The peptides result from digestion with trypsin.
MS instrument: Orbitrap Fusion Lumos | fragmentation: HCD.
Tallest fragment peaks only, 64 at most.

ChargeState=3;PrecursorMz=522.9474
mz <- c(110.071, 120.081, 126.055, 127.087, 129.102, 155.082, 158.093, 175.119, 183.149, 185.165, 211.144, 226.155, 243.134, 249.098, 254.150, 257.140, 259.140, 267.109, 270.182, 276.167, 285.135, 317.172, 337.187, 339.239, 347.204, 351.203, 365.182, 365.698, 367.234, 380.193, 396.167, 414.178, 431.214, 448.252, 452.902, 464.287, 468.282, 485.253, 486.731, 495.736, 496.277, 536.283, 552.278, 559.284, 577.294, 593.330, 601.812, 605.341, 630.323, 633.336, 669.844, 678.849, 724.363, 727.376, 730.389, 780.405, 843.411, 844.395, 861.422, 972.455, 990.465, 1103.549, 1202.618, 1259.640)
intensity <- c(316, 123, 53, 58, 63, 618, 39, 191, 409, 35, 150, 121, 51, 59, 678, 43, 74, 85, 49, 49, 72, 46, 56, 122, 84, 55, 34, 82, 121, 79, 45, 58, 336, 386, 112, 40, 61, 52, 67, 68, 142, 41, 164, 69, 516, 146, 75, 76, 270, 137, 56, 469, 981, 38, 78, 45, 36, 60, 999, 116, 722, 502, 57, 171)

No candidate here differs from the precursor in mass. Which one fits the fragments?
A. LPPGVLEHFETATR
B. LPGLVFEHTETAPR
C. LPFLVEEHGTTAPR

It is A, LPPGVLEHFETATR. Matched b and y ions stand at 20 for A, 4 for B and 4 for C.

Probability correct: 0.99
Interpreted peaks: imm(H) 110.071, imm(F) 120.081, internal-PG-CO 127.087, internal-PG 155.082, y1-NH3 158.093, y1 175.119, a2 183.149, b2 211.144, internal-LE 243.134, internal-EH-H2O 249.098, internal-PGV 254.150, internal-HF-CO 257.140, y2-NH3 259.140, internal-EH 267.109, internal-GVL 270.182, y2 276.167, internal-HF 285.135, y3 347.204, internal-PPGV 351.203, internal-PGVL 367.234, internal-LEH 380.193, internal-EHF-H2O 396.167, internal-EHF 414.178, y7²⁺ 431.214, y4 448.252, y12³⁺ 452.902, b5 464.287, y13³⁺ 485.253, y8-H2O²⁺ 486.731, y8²⁺ 495.736, internal-PGVLE 496.277, y9²⁺ 552.278, y5-H2O 559.284, y5 577.294, internal-PPGVLE 593.330, y10²⁺ 601.812, y11²⁺ 630.323, internal-PGVLEH 633.336, y12-H2O²⁺ 669.844, y12²⁺ 678.849, y6 724.363, y13²⁺ 727.376, y7-H2O 843.411, y7-NH3 844.395, y7 861.422, y8-H2O 972.455, y8 990.465, y9 1103.549, y10 1202.618, y11 1259.640